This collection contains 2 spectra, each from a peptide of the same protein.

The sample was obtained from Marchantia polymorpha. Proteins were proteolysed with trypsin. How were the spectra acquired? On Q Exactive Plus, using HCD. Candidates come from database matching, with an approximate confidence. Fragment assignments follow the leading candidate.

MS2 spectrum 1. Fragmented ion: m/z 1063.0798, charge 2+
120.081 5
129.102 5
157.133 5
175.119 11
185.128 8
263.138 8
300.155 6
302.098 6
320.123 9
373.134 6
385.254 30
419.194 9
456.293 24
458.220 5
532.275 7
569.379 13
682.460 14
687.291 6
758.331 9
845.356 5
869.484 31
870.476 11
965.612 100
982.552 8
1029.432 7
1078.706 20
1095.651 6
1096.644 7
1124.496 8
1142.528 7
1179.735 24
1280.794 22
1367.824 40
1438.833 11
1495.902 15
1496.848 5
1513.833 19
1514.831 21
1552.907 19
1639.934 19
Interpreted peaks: 175.119 y1 +R; 385.254 y3 +PI; 456.293 y4 +A; 569.379 y5 +L; 682.460 y6 +L; 965.612 y9 +PSV; 1078.706 y10 +L; 1179.735 y11 +T; 1280.794 y12 +T; 1367.824 y13 +S; 1552.907 y16 +GGA; 1639.934 y17 +S; 185.128 b2 +AL; 300.155 b3 +D; 687.291 b8; 758.331 b9 +A; 845.356 b10 +S; 1142.528 b13-H2O; 157.133 a2; 302.098 internal DGE
Top candidate: ALDGESGGASTTLPSVLLAPIR (near certain, 99%)

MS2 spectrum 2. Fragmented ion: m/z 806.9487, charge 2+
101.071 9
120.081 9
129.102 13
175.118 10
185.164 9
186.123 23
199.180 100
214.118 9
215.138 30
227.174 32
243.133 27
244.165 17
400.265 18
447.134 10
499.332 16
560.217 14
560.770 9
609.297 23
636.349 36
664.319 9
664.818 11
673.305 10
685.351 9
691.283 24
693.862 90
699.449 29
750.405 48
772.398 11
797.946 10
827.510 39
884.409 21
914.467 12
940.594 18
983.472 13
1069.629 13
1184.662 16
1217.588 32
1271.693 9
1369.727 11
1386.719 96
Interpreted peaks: 244.165 y2 +PK; 400.265 y3 +R; 499.332 y4 +V; 699.449 y6 +SI; 827.510 y7 +Q; 940.594 y8 +I; 1069.629 y9 +E; 1184.662 y10 +D; 1271.693 y11 +S; 636.349 y11(2+); 1386.719 y12 +N[+0.9840]; 693.862 y12(2+); 750.405 y13(2+) +I; 227.174 b2 +II; 673.305 b6; 1369.727 b12; 129.102 y1-H2O; 685.351 y12-NH3(2+); 983.472 b9-H2O; 199.180 a2; 797.946 precursor-H2O(2+); 215.138 internal EI-CO; 243.133 internal EI; 447.134 internal N[+0.9840]SDE; 101.071 immonium Q
Top candidate: IIN[+0.9840]SDEIQSIVRPK (near certain, 99%)

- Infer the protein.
  Large ribosomal subunit protein uL4 C-terminal domain-containing protein (AXG93_2779s1090, A0A176W4M1).

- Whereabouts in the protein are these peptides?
  ALDGESGGASTTLPSVLLAPIR (13-34), IINSDEIQSIVRPK (294-307).

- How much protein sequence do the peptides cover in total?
  Sequence coverage: 36/404 residues, 9%.